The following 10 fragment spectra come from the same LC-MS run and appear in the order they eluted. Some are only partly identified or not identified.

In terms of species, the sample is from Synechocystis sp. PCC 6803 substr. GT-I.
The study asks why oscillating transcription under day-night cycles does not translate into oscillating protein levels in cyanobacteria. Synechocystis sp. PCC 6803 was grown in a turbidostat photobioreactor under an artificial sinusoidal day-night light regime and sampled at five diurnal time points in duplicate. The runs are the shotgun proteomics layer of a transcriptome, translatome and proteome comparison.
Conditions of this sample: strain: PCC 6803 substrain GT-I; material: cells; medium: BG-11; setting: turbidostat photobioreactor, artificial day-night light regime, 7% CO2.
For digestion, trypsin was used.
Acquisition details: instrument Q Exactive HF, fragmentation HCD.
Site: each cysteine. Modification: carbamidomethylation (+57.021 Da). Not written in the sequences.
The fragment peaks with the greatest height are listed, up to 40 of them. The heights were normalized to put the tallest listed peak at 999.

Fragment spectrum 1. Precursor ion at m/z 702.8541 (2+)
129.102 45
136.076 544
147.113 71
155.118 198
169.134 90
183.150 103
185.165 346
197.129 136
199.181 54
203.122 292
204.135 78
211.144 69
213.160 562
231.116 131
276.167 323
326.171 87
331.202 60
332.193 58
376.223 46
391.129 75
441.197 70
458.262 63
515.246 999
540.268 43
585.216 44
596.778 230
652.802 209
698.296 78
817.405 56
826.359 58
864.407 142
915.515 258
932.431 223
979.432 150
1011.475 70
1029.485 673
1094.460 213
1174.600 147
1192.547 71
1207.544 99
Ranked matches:
1. VMGSDPSTDVAVVK - 60%
Fragment annotation:
129.102 45 y1-H2O
136.076 544 ?
147.113 71 y1
155.118 198 ?
169.134 90 ?
183.150 103 ?
185.165 346 ?
197.129 136 ?
199.181 54 ?
203.122 292 a2
204.135 78 ?
211.144 69 ?
213.160 562 ?
231.116 131 b2
276.167 323 ?
326.171 87 ?
331.202 60 ?
332.193 58 ?
376.223 46 ?
391.129 75 ?
441.197 70 ?
458.262 63 y9 2+
515.246 999 ?
540.268 43 ?
585.216 44 ?
596.778 230 ?
652.802 209 ?
698.296 78 ?
817.405 56 ?
826.359 58 ?
864.407 142 ?
915.515 258 y9
932.431 223 ?
979.432 150 ?
1011.475 70 ?
1029.485 673 ?
1094.460 213 ?
1174.600 147 y12
1192.547 71 ?
1207.544 99 ?

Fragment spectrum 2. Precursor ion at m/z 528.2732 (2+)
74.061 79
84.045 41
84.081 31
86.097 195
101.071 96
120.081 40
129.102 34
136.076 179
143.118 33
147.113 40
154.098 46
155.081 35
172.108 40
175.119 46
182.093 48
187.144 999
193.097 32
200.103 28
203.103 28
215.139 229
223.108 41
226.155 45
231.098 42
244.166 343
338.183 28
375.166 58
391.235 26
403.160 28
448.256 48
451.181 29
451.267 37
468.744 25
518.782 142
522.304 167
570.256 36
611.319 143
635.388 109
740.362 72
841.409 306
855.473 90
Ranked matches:
1. TLTEYGFPK - 99%
Modified residues: none
Elemental formula: C50H74N10O15
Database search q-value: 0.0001
Protein: Sll1528 protein (sll1528, P74358)
Fragment annotation:
74.061 79 a1
84.045 41 imm. E-H2O
84.081 31 imm. K-NH3
86.097 195 imm. L/I
101.071 96 ?
120.081 40 imm. F
129.102 34 y1-H2O
136.076 179 imm. Y
143.118 33 ?
147.113 40 y1
154.098 46 ?
155.081 35 ?
172.108 40 ?
175.119 46 ?
182.093 48 ?
187.144 999 a2
193.097 32 ?
200.103 28 ?
203.103 28 int. TE-CO
215.139 229 b2
223.108 41 ?
226.155 45 y2-H2O
231.098 42 int. TE
244.166 343 y2
338.183 28 ?
375.166 58 ?
391.235 26 y3
403.160 28 ?
448.256 48 y4
451.181 29 int. TEYG
451.267 37 ?
468.744 25 y8-H2O 2+
518.782 142 ?
522.304 167 ?
570.256 36 ?
611.319 143 y5
635.388 109 ?
740.362 72 y6
841.409 306 y7
855.473 90 ?

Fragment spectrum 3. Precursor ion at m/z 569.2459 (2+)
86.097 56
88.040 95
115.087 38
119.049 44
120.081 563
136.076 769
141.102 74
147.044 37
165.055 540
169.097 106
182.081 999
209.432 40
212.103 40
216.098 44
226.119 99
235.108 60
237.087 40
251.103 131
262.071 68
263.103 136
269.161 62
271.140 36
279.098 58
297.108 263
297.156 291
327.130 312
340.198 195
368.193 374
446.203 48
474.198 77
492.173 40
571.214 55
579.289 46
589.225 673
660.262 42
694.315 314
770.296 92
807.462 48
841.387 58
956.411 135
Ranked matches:
1. APAGAPGGDFDY - 99%
Modified residues: none
Elemental formula: C51H68N12O18
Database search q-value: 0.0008
Protein: Chaperonin GroEL 1 (groEL1, Q05972)
Fragment annotation:
86.097 56 ?
88.040 95 imm. D
115.087 38 ?
119.049 44 ?
120.081 563 imm. F
136.076 769 imm. Y
141.102 74 a2
147.044 37 ?
165.055 540 ?
169.097 106 b2
182.081 999 y1
209.432 40 ?
212.103 40 int. PGG
216.098 44 ?
226.119 99 int. PAG
235.108 60 int. DF-CO
237.087 40 ?
251.103 131 ?
262.071 68 ?
263.103 136 int. DF
269.161 62 a4
271.140 36 ?
279.098 58 y2-H2O
297.108 263 y2
297.156 291 b4
327.130 312 int. PGGD
340.198 195 a5
368.193 374 b5
446.203 48 ?
474.198 77 int. PGGDF
492.173 40 ?
571.214 55 ?
579.289 46 b8
589.225 673 int. PGGDFD
660.262 42 ?
694.315 314 b9
770.296 92 y7
807.462 48 ?
841.387 58 b10
956.411 135 b11

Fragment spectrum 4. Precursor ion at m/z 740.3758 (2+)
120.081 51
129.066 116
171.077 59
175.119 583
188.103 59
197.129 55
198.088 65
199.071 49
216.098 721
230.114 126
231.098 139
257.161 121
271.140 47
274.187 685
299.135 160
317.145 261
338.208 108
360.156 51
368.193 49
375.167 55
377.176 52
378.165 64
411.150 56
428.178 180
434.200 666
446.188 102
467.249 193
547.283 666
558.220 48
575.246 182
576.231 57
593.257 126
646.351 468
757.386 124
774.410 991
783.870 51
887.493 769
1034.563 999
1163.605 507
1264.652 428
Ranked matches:
1. TNTEFIQVLGSDR - 99%
Modified residues: none
Elemental formula: C63H102N18O23
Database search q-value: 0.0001
Protein: Diaminopimelate epimerase (dapF, P74667)
Fragment annotation:
120.081 51 imm. F
129.066 116 ?
171.077 59 ?
175.119 583 y1
188.103 59 a2
197.129 55 ?
198.088 65 b2-H2O
199.071 49 b2-NH3
216.098 721 b2
230.114 126 ?
231.098 139 int. TE
257.161 121 ?
271.140 47 ?
274.187 685 ?
299.135 160 b3-H2O
317.145 261 b3
338.208 108 ?
360.156 51 int. TEF-H2O
368.193 49 ?
375.167 55 ?
377.176 52 y3
378.165 64 int. TEF
411.150 56 ?
428.178 180 b4-H2O
434.200 666 y4
446.188 102 b4
467.249 193 ?
547.283 666 y5
558.220 48 ?
575.246 182 b5-H2O
576.231 57 b5-NH3
593.257 126 b5
646.351 468 y6
757.386 124 y7-NH3
774.410 991 y7
783.870 51 ?
887.493 769 y8
1034.563 999 y9
1163.605 507 y10
1264.652 428 y11

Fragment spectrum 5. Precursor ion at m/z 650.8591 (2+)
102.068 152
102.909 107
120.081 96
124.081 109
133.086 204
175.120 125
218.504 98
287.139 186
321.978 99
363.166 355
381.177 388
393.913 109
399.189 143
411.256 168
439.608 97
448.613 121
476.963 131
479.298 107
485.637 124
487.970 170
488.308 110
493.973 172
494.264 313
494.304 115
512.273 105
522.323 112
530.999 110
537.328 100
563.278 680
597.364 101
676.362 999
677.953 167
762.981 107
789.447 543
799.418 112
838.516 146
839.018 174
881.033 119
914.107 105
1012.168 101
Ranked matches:
1. (pyro)-QLSSLIITTADR - 90%
Modified residues: cyclisation to pyroglutamate on the N-terminus
Elemental formula: C56H97N15O20
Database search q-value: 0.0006
Protein: Methylenetetrahydrofolate--tRNA-(uracil-5-)-methyltransferase TrmFO (trmFO, Q55692)
Fragment annotation:
102.068 152 ?
102.909 107 ?
120.081 96 ?
124.081 109 ?
133.086 204 ?
175.120 125 y1
218.504 98 ?
287.139 186 ?
321.978 99 ?
363.166 355 ?
381.177 388 b4-H2O
393.913 109 ?
399.189 143 b4
411.256 168 ?
439.608 97 ?
448.613 121 ?
476.963 131 ?
479.298 107 ?
485.637 124 ?
487.970 170 ?
488.308 110 ?
493.973 172 ?
494.264 313 b5-H2O
494.304 115 ?
512.273 105 b5
522.323 112 ?
530.999 110 ?
537.328 100 ?
563.278 680 y5
597.364 101 ?
676.362 999 y6
677.953 167 ?
762.981 107 ?
789.447 543 y7
799.418 112 ?
838.516 146 ?
839.018 174 ?
881.033 119 ?
914.107 105 ?
1012.168 101 ?

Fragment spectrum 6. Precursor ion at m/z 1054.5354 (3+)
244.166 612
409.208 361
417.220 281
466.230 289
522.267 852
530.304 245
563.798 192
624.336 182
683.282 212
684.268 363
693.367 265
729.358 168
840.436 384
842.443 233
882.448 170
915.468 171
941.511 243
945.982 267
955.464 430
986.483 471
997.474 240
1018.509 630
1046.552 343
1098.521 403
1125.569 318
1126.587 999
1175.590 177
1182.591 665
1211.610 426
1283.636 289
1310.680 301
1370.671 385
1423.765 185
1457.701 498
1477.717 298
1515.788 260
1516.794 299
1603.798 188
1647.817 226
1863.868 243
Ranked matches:
1. IPDAQVFAVNAPPVDGLSSTGGLDFYIQNR - 90%
Modified residues: none
Elemental formula: C142H217N37O45
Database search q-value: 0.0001
Protein: Cation or drug efflux system protein (slr0369, Q55584)
Fragment annotation:
244.166 612 ?
409.208 361 int. PPVD
417.220 281 y3
466.230 289 int. PPVDG
522.267 852 ?
530.304 245 y4
563.798 192 ?
624.336 182 b6
683.282 212 ?
684.268 363 ?
693.367 265 y5
729.358 168 y13 2+
840.436 384 y6
842.443 233 b8
882.448 170 ?
915.468 171 ?
941.511 243 b9
945.982 267 ?
955.464 430 y7
986.483 471 ?
997.474 240 ?
1018.509 630 y19 2+
1046.552 343 ?
1098.521 403 ?
1125.569 318 y9
1126.587 999 b11
1175.590 177 ?
1182.591 665 y10
1211.610 426 ?
1283.636 289 y11
1310.680 301 ?
1370.671 385 y12
1423.765 185 ?
1457.701 498 y13
1477.717 298 ?
1515.788 260 ?
1516.794 299 b15-H2O
1603.798 188 ?
1647.817 226 ?
1863.868 243 ?

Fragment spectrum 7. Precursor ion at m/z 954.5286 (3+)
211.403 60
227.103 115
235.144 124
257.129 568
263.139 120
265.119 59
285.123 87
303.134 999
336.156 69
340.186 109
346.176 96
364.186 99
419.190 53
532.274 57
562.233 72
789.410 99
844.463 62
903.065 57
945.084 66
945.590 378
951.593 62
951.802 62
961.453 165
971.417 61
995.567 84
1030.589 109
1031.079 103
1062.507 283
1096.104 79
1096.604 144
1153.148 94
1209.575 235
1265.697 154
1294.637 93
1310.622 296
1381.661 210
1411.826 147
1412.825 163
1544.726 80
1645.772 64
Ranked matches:
1. ALFPELMAIQAQHPLIQGLSNLSLTR - 60%
Fragment annotation:
211.403 60 ?
227.103 115 ?
235.144 124 ?
257.129 568 ?
263.139 120 ?
265.119 59 ?
285.123 87 ?
303.134 999 ?
336.156 69 ?
340.186 109 ?
346.176 96 ?
364.186 99 ?
419.190 53 ?
532.274 57 ?
562.233 72 ?
789.410 99 ?
844.463 62 ?
903.065 57 ?
945.084 66 ?
945.590 378 ?
951.593 62 ?
951.802 62 ?
961.453 165 ?
971.417 61 ?
995.567 84 ?
1030.589 109 y19 2+
1031.079 103 ?
1062.507 283 ?
1096.104 79 y20 2+
1096.604 144 b10-H2O
1153.148 94 ?
1209.575 235 ?
1265.697 154 y23 2+
1294.637 93 ?
1310.622 296 ?
1381.661 210 ?
1411.826 147 y13
1412.825 163 y13 isotope
1544.726 80 ?
1645.772 64 ?

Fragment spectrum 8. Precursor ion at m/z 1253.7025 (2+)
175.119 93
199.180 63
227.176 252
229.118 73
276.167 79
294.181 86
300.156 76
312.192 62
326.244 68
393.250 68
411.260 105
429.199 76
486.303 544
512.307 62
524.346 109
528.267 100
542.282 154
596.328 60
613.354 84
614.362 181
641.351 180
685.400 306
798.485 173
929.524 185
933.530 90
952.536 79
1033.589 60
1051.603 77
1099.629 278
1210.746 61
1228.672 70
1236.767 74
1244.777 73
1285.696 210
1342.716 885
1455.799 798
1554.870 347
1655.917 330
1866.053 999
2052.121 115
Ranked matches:
1. LLVEGEPLTVLGGEGLMIAQPITR - 99%
Modified residues: none
Elemental formula: C112H192N28O34S
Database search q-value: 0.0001
Protein: Sll0749 protein (sll0749, Q55631)
Fragment annotation:
175.119 93 y1
199.180 63 a2
227.176 252 b2
229.118 73 int. VE
276.167 79 y2
294.181 86 int. PLT-H2O
300.156 76 int. EGL
312.192 62 int. PLT
326.244 68 b3
393.250 68 ?
411.260 105 int. PLTV
429.199 76 ?
486.303 544 y4
512.307 62 b5
524.346 109 int. PLTVL
528.267 100 ?
542.282 154 ?
596.328 60 ?
613.354 84 a6
614.362 181 y5
641.351 180 b6
685.400 306 y6
798.485 173 y7
929.524 185 y8
933.530 90 y18 2+
952.536 79 b9
1033.589 60 b10-H2O
1051.603 77 b10
1099.629 278 y10
1210.746 61 ?
1228.672 70 y11
1236.767 74 ?
1244.777 73 ?
1285.696 210 y12
1342.716 885 y13
1455.799 798 y14
1554.870 347 y15
1655.917 330 y16
1866.053 999 y18
2052.121 115 y20

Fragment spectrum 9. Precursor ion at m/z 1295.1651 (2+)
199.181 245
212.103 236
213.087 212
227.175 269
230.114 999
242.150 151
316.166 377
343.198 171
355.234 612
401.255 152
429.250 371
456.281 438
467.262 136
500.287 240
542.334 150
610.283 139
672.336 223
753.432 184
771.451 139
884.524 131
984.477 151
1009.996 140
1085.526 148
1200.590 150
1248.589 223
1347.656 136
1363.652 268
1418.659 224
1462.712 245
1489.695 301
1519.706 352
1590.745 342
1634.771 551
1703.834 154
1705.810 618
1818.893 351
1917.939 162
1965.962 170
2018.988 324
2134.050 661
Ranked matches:
1. ILQTPAFLAGDVYTNFIEEHLTP - 99%
Modified residues: none
Elemental formula: C121H181N27O36
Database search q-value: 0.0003
Protein: Biotin carboxylase (accC, Q55160)
Fragment annotation:
199.181 245 a2
212.103 236 int. QT-H2O
213.087 212 ?
227.175 269 b2
230.114 999 int. QT
242.150 151 int. LQ
316.166 377 int. PAF
343.198 171 int. LQT
355.234 612 b3
401.255 152 ?
429.250 371 int. PAFL
456.281 438 b4
467.262 136 y4
500.287 240 int. PAFLA
542.334 150 ?
610.283 139 ?
672.336 223 ?
753.432 184 b7-H2O
771.451 139 ?
884.524 131 b8
984.477 151 ?
1009.996 140 y18-H2O 2+
1085.526 148 ?
1200.590 150 y10
1248.589 223 ?
1347.656 136 ?
1363.652 268 y11
1418.659 224 ?
1462.712 245 y12
1489.695 301 ?
1519.706 352 ?
1590.745 342 ?
1634.771 551 y14
1703.834 154 ?
1705.810 618 y15
1818.893 351 y16
1917.939 162 ?
1965.962 170 y17
2018.988 324 y18-H2O
2134.050 661 y19

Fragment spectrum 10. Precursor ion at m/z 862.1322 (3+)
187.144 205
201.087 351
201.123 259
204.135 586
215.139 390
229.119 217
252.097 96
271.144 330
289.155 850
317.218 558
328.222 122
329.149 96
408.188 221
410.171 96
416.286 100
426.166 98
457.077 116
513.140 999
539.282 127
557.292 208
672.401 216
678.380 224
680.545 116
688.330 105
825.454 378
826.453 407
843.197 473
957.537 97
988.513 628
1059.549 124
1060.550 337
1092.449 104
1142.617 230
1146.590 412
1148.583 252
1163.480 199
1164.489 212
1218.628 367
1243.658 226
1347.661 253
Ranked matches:
1. TLLMSPAMVAAAAITGQVADVREVLG - 60%
Fragment annotation:
187.144 205 a2
201.087 351 ?
201.123 259 ?
204.135 586 ?
215.139 390 b2
229.119 217 ?
252.097 96 ?
271.144 330 ?
289.155 850 ?
317.218 558 ?
328.222 122 b3
329.149 96 ?
408.188 221 ?
410.171 96 ?
416.286 100 ?
426.166 98 ?
457.077 116 ?
513.140 999 ?
539.282 127 ?
557.292 208 ?
672.401 216 y6
678.380 224 ?
680.545 116 ?
688.330 105 ?
825.454 378 ?
826.453 407 ?
843.197 473 ?
957.537 97 y9
988.513 628 ?
1059.549 124 ?
1060.550 337 ?
1092.449 104 ?
1142.617 230 y11
1146.590 412 ?
1148.583 252 ?
1163.480 199 ?
1164.489 212 ?
1218.628 367 ?
1243.658 226 y12
1347.661 253 ?
Probable second peptide in the scan: EVASGLMSSDDAAEASAYFDFVIGK, 3+, precursor 860.73. Ions: y2 = 204.135; b2 = 229.119; y3 = 317.218; y4 = 416.286; b6 = 557.292; y6 = 678.380; b7 = 688.330; y7 = 825.454; y8 = 988.513; y9 = 1059.549; b11 = 1092.449; y10 = 1146.590; b12 = 1163.480